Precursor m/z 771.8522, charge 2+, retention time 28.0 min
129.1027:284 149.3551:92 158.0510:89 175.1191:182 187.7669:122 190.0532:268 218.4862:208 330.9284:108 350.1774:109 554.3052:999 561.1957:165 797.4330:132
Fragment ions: 554.3052 y6; 190.0532 b1; 175.1191 y1; 561.1957 b4; 797.4330 y9
Best candidate: [+42.0106]-M[+15.9949]DQQGQSGVPGPAGR
Match confidence: 0.90
Next best: -
Formula: C61H99N21O24S; Share of listed intensity explained: 63%; Bond coverage: 5 of 14; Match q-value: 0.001; Observed mass: 1541.690 Da

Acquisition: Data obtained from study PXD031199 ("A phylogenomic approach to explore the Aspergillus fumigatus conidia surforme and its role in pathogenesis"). The sample: material: conidial surface peptides (trypsin shaving); medium: potato dextrose agar. Proteins were digested with trypsin. The mass spectrometer used for acquisition was Q Exactive HF.